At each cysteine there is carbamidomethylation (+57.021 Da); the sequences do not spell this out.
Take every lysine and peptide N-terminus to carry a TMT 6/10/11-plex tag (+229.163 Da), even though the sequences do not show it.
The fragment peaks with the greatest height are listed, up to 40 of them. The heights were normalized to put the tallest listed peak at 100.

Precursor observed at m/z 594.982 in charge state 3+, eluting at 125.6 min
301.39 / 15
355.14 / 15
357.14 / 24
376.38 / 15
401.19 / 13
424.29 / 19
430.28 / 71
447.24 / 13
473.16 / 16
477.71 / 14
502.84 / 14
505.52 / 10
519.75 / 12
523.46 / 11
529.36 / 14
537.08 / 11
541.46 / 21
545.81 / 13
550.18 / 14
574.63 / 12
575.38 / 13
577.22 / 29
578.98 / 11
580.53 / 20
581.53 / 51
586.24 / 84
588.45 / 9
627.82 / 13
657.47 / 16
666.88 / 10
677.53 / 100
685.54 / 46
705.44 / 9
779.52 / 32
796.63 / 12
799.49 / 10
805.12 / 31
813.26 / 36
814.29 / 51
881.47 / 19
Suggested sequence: AEVGVPAEFGIWTR, carrying a sodium ion in place of a proton (+21.982 Da) at an undetermined site
P(correct): 0.90
Alternative assignments: none close
Source protein: Filamin-A (Flna, Q8BTM8)
Location: 2251-2264
Species: Mus musculus
Peak identities: [(575.38, "y4"), (779.52, "y6"), (550.18, "y9^2"), (627.82, "y11^2"), (677.53, "y12^2"), (301.39, "b1"), (430.28, "b2"), (529.36, "b3"), (586.24, "b4"), (685.54, "b5"), (502.84, "b8^2"), (805.12, "b13^2")]

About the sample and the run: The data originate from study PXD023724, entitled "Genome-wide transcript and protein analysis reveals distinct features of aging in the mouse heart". The sample analysed here came from Mus musculus. The sample: strain: Diversity Outbred; material: heart; mixed in run: 10 mice of ages 6, 12 and 18 months, both sexes. The enzyme used for digestion was trypsin. Acquired on Orbitrap Fusion with CID. Low-resolution MS/MS; allow 0.5 m/z on fragment masses.